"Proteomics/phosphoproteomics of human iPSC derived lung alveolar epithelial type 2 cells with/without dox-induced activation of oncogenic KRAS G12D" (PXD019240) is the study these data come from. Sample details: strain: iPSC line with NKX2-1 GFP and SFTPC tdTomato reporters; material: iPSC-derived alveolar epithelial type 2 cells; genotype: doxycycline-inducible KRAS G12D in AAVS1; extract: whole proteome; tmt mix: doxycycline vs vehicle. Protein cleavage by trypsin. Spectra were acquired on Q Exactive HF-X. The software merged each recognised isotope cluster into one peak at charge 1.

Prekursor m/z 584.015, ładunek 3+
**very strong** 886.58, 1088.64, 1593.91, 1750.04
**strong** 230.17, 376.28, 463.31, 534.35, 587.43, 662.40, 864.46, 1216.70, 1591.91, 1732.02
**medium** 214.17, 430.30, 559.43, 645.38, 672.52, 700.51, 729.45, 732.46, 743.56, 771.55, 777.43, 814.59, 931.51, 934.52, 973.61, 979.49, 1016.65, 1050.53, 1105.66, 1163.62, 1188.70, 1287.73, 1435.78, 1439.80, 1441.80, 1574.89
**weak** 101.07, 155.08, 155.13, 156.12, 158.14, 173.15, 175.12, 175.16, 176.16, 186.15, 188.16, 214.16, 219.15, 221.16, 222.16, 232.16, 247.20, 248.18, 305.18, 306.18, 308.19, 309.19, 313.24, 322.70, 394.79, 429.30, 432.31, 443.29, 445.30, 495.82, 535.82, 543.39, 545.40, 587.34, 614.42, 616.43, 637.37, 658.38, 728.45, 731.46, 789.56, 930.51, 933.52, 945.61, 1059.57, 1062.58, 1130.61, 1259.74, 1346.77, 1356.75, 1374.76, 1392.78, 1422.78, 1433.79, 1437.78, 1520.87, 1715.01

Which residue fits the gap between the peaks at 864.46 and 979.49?
Observed difference: 115.03. Matching residue: aspartate (D). Residue mass: 115.03.

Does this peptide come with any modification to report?
Yes. To report: a TMT 6/10/11-plex tag on the N-terminus, a TMT 6/10/11-plex tag on K1 and a TMT 6/10/11-plex tag on K10.

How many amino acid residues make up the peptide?
It contains 10 residues.

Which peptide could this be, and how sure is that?
(+229.16)-K(+229.16)LADSDQASK(+229.16)
Estimated confidence: near certain

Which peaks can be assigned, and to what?
precursor: 1750.04
b(6): 1088.64
b(4): 886.58
tag ion: 230.17
b(7): 1216.70
y(2): 463.31
y(3): 534.35
b(1): 587.43
y(4): 662.40
y(6): 864.46
y(1): 376.28
b(2): 700.51
b(3): 771.55
a(2): 672.52
y(4)-NH3: 645.38
a(7): 1188.70
a(1): 559.43
b(8): 1287.73
a(3): 743.56
b(5): 973.61
y(7): 979.49
y(5): 777.43
y(8): 1050.53
y(9): 1163.62
b(9): 1374.76
a(8): 1259.74
b(6)-H2O²⁺: 535.82
a(5): 945.61
imm(Q): 101.07
y(4)-H2O²⁺: 322.70
b(9)-H2O: 1356.75
a(9): 1346.77
y(2)²⁺: 232.16
y(2)-H2O: 445.30

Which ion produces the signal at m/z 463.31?
That's y(2) at m/z 463.31, in other words the last 2 residues (SK), charge 1+.

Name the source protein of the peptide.
Nuclear mitotic apparatus protein 1 (NUMA1, Q14980), residues 1557 to 1566.